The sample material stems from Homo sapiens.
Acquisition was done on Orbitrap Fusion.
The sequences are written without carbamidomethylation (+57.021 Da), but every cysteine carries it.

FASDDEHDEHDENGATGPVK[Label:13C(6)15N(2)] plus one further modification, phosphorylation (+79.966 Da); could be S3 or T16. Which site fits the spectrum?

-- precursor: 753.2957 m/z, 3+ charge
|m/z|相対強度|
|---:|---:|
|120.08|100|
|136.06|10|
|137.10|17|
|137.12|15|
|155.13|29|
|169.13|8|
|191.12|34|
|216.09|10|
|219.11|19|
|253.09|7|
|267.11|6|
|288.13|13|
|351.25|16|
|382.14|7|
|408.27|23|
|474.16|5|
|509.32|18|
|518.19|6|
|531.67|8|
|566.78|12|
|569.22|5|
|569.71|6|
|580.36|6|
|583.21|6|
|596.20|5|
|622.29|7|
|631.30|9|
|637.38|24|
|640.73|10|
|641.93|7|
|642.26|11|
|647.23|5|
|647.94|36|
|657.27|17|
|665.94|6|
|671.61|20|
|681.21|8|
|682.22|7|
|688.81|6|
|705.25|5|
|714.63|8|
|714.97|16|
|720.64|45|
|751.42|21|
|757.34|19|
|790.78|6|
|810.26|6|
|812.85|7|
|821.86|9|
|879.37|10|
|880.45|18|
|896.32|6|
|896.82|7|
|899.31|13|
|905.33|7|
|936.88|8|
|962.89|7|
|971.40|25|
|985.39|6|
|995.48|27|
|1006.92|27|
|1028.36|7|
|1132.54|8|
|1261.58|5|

The position is S3, as in FAS[Phospho]DDEHDEHDENGATGPVK[Label:13C(6)15N(2)]. The evidence from y7 at 637.38, y8 at 751.42 and y10 at 995.48 fits S3 and not T16.

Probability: 0.99
Fragment annotation: 120.08 [imm. F] | 137.12 [y1-H2O] | 155.13 [y1] | 191.12 [a2] | 219.11 [b2] | 253.09 [internal HD] | 267.11 [internal EH] | 288.13 [b3-H3PO4] | 351.25 [y3] | 382.14 [internal DEH] | 408.27 [y4] | 509.32 [y5] | 518.19 [b5-H3PO4] | 566.78 [y11++] | 580.36 [y6] | 583.21 [b10-H3PO4++] | 622.29 [y12-H2O++] | 631.30 [y12++] | 637.38 [y7] | 640.73 [b11-H3PO4++] | 647.23 [b6-H3PO4] | 688.81 [y13++] | 705.25 [b12-H3PO4++] | 720.64 [prec-H3PO4+++] | 751.42 [y8] | 757.34 [y14++] | 790.78 [b14-H3PO4++] | 821.86 [y15++] | 879.37 [y16++] | 899.31 [b8-H3PO4] | 905.33 [b17-H3PO4++] | 936.88 [y17++] | 971.40 [y18-H3PO4++] | 995.48 [y10] | 1006.92 [y19-H3PO4++] | 1028.36 [b9-H3PO4] | 1132.54 [y11] | 1261.58 [y12]